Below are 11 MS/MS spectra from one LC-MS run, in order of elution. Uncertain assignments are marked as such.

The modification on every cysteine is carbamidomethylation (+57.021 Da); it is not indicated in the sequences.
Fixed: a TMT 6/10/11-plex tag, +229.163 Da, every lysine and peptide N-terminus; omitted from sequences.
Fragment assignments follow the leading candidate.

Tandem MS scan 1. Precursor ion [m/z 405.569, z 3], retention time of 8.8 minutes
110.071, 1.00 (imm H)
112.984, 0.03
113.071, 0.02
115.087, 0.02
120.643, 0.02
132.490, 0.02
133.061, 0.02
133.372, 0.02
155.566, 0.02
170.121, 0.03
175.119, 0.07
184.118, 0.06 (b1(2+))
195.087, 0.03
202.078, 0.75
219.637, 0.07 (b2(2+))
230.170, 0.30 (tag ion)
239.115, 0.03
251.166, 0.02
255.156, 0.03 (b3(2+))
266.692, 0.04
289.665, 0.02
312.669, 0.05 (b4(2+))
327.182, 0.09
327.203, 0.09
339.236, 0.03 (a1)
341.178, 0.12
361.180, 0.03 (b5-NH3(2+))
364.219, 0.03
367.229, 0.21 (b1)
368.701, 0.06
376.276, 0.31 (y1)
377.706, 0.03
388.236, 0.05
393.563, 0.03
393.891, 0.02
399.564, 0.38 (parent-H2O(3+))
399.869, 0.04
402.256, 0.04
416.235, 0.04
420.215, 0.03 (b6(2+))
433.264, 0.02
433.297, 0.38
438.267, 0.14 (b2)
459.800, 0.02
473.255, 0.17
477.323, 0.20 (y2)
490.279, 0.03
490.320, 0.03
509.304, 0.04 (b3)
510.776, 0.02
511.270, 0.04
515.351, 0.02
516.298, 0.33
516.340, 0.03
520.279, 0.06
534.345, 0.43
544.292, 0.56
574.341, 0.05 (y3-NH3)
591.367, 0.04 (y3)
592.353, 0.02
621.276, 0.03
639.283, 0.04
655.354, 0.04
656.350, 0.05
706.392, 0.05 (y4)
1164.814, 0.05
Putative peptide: HAAN[+0.9840]NTK [95%]
Elemental formula: C46[13C]8H89N13[15N]2O16
Calculated monoisotopic mass: 1213.6821 Da
Observed mass: 1213.685 Da
Stretches of unproven order: none

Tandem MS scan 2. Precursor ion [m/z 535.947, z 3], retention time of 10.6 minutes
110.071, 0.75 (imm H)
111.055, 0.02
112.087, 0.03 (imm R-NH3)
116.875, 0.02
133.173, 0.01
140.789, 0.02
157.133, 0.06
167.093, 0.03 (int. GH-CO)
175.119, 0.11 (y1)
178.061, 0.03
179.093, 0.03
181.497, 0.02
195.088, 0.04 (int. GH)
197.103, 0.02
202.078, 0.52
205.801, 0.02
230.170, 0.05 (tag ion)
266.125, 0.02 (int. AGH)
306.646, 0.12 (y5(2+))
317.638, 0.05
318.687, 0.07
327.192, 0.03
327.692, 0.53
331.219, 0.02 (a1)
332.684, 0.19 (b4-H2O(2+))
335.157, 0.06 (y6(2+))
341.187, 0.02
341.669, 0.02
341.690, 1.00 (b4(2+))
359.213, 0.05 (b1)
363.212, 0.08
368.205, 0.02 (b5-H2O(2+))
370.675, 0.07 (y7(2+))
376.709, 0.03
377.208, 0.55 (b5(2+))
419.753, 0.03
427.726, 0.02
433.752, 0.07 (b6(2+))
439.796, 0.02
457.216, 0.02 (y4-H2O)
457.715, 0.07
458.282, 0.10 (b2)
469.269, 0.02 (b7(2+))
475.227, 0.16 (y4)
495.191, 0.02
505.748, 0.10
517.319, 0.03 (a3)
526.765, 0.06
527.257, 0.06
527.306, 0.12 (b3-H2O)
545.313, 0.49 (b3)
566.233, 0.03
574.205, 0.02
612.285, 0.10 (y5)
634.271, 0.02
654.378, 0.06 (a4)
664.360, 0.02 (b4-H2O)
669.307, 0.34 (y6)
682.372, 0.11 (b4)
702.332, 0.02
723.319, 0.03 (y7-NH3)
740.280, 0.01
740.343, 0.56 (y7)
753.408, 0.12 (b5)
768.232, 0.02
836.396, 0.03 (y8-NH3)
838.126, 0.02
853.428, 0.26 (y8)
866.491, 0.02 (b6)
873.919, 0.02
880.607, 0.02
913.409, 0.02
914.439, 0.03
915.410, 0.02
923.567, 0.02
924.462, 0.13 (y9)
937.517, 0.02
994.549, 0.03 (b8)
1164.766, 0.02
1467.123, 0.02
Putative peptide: EVSHALAGHGNER [99%]
Elemental formula: C64[13C]4H109N22[15N]O22
Calculated monoisotopic mass: 1604.8222 Da
Observed mass: 1604.819 Da
Stretches of unproven order: G10-E12

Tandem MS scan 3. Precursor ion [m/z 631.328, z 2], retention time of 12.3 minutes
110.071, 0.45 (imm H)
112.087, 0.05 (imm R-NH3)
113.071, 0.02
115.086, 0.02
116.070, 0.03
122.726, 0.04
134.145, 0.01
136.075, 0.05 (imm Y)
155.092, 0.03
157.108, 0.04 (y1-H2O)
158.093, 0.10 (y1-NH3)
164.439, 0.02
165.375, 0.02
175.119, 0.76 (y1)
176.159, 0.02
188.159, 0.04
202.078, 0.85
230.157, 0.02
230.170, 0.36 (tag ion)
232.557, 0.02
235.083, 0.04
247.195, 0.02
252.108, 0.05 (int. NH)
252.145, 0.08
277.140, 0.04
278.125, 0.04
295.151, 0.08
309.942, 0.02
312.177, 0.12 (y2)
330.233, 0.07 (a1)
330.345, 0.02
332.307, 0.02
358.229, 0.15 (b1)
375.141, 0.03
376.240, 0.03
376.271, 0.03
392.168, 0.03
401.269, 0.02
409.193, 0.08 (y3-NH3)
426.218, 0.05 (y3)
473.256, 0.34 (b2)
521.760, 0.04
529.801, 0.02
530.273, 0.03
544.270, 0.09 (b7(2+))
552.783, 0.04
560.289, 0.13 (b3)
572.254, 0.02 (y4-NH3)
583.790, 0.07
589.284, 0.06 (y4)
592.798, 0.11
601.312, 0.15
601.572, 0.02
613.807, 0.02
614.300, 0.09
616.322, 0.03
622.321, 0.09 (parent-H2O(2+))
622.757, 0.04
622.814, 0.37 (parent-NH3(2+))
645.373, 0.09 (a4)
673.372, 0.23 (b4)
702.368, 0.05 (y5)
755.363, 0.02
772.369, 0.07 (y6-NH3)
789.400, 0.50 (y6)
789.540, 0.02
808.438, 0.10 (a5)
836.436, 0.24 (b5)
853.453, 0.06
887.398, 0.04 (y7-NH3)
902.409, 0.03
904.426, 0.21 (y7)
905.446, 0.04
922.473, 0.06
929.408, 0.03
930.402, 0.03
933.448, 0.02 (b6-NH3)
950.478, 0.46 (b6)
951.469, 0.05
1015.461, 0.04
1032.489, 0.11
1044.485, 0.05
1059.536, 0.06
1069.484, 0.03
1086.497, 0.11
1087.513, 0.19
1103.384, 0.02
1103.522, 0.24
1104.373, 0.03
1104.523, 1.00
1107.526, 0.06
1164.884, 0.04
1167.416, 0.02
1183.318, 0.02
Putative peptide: QDSLYNHR [99%]
Elemental formula: C51[13C]4H85N16[15N]O17
Calculated monoisotopic mass: 1260.6414 Da
Observed mass: 1260.641 Da
Stretches of unproven order: none

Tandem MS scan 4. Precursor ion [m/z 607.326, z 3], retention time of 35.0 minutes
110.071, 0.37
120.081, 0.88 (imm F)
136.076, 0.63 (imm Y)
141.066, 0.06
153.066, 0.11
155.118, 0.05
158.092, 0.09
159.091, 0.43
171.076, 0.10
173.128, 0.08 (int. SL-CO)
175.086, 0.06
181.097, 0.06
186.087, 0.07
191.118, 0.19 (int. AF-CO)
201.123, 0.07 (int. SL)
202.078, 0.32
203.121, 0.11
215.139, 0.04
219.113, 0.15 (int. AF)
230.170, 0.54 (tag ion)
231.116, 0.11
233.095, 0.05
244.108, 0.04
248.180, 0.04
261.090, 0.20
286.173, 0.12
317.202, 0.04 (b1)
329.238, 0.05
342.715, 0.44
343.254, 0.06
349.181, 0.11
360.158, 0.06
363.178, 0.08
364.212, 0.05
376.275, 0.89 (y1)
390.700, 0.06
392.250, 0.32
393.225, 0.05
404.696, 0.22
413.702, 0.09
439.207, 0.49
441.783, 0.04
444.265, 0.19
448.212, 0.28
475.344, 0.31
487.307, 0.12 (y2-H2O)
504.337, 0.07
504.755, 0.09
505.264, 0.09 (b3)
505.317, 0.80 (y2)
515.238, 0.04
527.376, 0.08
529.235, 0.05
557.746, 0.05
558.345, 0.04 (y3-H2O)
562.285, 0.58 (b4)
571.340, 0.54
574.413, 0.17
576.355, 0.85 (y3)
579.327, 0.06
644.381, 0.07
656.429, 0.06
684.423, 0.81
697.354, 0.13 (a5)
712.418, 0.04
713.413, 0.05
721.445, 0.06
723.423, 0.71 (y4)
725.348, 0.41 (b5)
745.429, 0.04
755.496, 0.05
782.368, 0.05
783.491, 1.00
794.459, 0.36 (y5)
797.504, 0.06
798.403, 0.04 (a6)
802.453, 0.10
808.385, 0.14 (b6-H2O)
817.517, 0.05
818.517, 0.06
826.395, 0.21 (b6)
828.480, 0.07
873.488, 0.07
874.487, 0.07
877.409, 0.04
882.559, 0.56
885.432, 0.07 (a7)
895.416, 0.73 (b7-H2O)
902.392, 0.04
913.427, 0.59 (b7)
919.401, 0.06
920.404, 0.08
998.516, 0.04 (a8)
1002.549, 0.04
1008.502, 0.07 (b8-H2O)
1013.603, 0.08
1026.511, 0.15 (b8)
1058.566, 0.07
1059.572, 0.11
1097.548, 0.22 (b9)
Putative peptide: SMGGYTSLAFAEK [99%]
Elemental formula: C76[13C]8H132N16[15N]2O24S
Calculated monoisotopic mass: 1818.9592 Da
Observed mass: 1818.956 Da
Stretches of unproven order: M2-G3

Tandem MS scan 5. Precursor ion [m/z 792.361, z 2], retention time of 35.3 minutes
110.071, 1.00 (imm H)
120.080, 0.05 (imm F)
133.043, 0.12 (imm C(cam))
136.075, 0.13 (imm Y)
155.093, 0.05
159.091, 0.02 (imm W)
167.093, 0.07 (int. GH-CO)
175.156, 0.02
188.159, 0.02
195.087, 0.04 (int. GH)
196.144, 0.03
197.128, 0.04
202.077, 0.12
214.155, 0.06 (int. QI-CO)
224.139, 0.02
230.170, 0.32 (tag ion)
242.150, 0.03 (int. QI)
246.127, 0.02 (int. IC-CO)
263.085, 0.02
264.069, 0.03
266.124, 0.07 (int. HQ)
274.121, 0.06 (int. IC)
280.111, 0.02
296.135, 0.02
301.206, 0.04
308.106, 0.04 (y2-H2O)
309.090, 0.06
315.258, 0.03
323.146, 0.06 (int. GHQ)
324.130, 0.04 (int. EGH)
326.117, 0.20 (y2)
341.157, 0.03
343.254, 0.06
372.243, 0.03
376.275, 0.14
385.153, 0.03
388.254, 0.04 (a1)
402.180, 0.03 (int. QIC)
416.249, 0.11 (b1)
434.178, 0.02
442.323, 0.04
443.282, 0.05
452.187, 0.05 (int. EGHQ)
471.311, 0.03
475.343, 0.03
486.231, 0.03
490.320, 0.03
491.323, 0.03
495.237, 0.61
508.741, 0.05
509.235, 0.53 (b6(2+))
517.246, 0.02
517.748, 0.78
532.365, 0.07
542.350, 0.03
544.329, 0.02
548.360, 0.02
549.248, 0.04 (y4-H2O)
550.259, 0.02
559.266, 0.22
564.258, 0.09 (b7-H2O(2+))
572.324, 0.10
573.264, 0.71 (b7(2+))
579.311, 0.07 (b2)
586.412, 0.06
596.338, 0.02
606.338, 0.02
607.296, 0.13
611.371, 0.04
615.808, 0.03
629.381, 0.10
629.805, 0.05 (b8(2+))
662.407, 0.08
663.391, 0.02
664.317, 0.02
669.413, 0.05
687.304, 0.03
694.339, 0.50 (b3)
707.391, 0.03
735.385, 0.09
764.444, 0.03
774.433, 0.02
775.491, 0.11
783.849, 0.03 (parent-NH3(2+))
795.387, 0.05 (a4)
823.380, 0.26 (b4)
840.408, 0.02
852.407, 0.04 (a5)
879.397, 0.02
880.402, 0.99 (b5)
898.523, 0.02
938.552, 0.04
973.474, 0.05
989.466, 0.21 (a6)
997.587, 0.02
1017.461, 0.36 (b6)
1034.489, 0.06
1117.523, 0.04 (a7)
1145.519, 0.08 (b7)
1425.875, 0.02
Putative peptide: WYDEGHQICF [99%]
Elemental formula: C70[13C]4H99N16[15N]O20S
Calculated monoisotopic mass: 1582.7078 Da
Observed mass: 1582.707 Da
Stretches of unproven order: C9-F10

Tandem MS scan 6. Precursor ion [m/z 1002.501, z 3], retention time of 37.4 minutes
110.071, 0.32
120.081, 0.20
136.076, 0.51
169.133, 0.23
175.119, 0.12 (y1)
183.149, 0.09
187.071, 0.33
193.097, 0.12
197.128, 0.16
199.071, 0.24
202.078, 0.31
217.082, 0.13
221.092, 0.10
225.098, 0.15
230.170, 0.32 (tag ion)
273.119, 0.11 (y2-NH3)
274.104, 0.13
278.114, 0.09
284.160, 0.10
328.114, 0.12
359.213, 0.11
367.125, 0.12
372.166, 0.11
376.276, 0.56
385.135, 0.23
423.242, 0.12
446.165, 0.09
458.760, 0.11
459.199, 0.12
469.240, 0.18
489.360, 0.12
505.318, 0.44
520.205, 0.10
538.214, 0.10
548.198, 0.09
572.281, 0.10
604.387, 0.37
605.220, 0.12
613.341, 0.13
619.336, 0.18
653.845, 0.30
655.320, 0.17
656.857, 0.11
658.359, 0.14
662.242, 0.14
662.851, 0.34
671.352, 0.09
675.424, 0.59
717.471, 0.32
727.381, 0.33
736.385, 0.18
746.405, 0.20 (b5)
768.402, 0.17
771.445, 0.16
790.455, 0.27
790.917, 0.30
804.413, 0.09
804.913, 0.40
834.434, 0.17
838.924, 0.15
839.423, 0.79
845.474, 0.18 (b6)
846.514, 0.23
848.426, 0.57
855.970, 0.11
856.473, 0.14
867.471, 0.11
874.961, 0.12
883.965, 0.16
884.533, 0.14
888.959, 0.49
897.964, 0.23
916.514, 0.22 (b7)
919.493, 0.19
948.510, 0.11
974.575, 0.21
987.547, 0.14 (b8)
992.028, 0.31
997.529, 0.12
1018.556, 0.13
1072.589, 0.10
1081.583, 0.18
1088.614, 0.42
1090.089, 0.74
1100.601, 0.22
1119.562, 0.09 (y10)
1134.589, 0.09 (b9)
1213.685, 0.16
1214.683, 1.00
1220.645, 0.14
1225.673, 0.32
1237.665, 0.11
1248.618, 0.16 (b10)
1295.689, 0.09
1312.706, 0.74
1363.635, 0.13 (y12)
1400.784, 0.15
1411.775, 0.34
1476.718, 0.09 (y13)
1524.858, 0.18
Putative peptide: AVSMQVAAM[+15.9949]NPIALDETAVSQETIDR [90%]
Elemental formula: C123[13C]4H214N33[15N]O45S2
Calculated monoisotopic mass: 3004.5048 Da
Observed mass: 3004.481 Da
Stretches of unproven order: A1-Q5, P11-A13, D15-E16, T17-D25

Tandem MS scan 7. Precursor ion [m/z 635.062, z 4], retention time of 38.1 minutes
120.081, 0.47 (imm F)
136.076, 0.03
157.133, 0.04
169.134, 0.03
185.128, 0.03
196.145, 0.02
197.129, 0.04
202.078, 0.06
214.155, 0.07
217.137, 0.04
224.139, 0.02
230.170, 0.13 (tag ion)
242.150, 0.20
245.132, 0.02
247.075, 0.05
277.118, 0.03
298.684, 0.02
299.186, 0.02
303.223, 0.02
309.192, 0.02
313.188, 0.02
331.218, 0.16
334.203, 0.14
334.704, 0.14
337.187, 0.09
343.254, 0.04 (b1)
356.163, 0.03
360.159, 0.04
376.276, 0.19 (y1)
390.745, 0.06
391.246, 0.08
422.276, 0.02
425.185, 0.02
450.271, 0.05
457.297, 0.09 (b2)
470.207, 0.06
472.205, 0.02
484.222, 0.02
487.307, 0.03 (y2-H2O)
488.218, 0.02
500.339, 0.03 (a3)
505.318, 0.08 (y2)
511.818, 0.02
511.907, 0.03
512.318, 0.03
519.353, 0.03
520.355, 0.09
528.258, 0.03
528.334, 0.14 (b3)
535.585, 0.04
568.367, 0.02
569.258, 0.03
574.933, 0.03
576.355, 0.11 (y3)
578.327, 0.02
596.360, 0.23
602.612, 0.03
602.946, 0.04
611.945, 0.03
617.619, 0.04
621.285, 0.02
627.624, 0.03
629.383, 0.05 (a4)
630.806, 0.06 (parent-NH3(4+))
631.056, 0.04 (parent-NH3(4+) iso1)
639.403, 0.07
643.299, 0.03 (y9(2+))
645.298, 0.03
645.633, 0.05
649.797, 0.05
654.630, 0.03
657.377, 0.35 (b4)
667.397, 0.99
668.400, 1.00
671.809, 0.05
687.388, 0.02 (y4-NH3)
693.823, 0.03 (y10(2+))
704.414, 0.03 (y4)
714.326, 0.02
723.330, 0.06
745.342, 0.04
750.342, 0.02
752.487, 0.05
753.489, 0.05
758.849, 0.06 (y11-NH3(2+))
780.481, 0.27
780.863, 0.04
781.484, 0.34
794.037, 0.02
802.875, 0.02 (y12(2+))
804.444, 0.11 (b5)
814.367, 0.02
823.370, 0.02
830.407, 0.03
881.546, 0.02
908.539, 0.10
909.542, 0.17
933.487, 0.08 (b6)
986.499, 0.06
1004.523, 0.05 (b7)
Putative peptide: INAEFEAFTTEANQQAEK, carrying a calcium ion in place of two protons (+37.947 Da) at an undetermined site [90%]
Observed mass: 2536.219 Da

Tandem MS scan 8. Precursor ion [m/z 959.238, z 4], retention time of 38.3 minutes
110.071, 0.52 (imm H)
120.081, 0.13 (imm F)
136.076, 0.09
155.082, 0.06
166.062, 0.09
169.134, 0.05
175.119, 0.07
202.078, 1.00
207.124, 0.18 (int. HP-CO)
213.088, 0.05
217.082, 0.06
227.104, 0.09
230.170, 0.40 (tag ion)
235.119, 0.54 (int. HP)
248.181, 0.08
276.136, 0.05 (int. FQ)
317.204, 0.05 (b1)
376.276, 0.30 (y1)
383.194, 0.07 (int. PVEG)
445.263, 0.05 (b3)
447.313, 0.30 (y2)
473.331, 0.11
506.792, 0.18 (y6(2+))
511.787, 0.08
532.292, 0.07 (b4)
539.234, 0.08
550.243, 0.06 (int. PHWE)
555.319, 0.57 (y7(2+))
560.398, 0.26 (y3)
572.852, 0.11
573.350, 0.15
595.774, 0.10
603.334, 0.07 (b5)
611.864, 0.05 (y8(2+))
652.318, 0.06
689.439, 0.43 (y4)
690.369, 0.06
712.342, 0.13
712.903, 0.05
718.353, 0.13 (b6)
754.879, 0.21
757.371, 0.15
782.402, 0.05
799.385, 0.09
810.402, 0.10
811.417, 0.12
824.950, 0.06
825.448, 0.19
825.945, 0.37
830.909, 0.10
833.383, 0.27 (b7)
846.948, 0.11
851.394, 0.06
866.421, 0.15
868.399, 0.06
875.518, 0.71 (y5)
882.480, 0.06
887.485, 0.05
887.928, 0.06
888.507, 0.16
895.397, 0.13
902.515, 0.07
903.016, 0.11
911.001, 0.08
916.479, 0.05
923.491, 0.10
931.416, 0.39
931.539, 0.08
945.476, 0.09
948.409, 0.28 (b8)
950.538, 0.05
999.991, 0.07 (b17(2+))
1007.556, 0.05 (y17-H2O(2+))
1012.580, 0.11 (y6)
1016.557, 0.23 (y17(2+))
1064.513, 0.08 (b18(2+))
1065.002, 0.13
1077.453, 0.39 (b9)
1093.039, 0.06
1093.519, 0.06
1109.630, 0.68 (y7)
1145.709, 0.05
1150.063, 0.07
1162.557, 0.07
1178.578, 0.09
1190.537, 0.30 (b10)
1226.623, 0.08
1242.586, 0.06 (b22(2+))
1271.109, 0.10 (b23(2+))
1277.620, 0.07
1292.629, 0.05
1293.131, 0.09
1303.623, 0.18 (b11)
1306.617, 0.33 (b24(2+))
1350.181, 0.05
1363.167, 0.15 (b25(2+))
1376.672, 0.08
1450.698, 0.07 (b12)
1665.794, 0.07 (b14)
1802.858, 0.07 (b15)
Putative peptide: SGASADDN[+0.9840]EIIFQSHPVEGLGEGAIPHWELAK [99%]
Elemental formula: C165[13C]8H263N41[15N]2O55
Calculated monoisotopic mass: 3832.9314 Da
Observed mass: 3832.923 Da
Stretches of unproven order: G2-A3, Q13-S14, P16-V17, G19-E22

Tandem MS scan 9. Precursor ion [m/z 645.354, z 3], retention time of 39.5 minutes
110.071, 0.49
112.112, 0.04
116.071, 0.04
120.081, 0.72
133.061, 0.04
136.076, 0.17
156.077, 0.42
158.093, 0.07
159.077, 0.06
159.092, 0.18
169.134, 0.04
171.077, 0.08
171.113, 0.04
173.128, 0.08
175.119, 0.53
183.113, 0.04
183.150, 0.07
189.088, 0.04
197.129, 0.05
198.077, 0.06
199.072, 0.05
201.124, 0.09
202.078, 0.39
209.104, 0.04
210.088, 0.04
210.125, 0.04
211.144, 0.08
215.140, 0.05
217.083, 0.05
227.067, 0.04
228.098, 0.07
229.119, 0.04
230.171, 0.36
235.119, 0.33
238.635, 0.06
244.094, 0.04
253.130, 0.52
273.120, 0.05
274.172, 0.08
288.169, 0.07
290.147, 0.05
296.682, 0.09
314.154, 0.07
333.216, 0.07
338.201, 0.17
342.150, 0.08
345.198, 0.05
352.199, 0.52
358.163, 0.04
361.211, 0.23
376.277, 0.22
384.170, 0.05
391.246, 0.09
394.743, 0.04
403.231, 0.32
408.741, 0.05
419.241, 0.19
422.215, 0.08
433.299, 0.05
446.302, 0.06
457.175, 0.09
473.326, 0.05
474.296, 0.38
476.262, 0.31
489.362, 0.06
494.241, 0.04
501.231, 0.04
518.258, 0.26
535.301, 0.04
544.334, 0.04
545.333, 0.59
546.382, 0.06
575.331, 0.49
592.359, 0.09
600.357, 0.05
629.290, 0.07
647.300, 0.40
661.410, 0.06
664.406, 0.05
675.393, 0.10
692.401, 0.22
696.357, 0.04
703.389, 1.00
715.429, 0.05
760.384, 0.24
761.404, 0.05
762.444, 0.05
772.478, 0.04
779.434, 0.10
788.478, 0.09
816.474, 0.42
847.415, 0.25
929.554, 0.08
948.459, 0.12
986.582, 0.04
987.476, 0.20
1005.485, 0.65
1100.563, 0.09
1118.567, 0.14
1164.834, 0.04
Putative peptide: not identified
Observed mass: 1933.040 Da

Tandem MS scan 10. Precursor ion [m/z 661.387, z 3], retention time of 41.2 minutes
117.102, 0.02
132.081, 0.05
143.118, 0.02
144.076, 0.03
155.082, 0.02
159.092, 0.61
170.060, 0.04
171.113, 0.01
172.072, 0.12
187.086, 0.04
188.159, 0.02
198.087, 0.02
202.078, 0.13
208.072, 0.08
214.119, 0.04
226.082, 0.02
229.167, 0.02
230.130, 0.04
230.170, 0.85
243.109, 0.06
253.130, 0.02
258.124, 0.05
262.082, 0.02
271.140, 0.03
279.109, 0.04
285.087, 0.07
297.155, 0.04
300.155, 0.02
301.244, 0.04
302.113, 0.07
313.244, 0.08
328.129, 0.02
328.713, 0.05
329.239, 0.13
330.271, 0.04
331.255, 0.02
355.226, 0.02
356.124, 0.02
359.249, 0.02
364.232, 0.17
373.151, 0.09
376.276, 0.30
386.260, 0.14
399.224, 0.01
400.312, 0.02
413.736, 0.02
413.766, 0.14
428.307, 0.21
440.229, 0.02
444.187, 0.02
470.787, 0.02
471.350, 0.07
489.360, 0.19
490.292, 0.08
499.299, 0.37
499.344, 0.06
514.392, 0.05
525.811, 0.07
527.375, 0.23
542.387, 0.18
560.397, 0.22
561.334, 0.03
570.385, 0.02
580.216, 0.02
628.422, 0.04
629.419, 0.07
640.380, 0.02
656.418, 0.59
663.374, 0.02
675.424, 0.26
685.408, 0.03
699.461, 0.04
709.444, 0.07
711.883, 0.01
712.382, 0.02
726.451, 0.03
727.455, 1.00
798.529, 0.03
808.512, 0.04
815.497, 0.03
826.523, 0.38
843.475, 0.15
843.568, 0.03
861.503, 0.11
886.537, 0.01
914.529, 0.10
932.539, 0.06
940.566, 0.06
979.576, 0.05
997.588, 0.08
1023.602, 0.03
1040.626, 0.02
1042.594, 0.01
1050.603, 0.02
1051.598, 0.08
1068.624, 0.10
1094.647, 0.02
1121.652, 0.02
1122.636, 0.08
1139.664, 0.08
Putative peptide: no confident match
Observed mass: 1981.139 Da

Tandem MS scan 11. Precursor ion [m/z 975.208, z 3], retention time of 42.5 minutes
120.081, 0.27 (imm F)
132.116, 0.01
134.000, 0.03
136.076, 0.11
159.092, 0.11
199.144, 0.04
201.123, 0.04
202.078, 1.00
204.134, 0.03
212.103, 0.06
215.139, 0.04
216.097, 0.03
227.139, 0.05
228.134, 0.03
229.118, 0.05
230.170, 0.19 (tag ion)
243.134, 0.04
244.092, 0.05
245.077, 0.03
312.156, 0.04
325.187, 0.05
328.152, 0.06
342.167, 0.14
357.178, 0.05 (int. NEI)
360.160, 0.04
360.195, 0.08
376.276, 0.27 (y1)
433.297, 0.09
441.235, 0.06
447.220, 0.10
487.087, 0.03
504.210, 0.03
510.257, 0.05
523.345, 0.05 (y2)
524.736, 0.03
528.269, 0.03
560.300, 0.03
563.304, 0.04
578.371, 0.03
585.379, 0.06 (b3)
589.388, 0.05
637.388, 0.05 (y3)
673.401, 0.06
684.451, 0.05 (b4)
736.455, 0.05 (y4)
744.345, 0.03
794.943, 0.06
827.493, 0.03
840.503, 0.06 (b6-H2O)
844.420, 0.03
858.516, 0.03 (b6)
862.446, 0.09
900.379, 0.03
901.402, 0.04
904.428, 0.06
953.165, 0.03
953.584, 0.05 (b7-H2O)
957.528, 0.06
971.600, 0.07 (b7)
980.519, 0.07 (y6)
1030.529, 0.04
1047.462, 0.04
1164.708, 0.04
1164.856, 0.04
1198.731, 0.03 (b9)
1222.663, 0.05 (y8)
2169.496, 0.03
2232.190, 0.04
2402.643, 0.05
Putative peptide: IEIVSSLLNFNEIEIDEVNFK [99%]
Elemental formula: C128[13C]8H217N27[15N]2O41
Calculated monoisotopic mass: 2922.5996 Da
Observed mass: 2922.602 Da
Stretches of unproven order: I1-I3, L8-N9, F10-I13, E14-I15, D16-E17

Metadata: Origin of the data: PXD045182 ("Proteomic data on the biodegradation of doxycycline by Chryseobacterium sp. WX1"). The sample is from Chryseobacterium sp. P567. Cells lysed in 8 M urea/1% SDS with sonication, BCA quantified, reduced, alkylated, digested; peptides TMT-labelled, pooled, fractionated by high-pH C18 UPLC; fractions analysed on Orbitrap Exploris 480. The sample: strain: WX1; material: cells; time: 24 h; medium: doxycycline degradation medium. Digestion enzyme: trypsin. Precursors were fragmented using HCD; instrument: Orbitrap Exploris 480.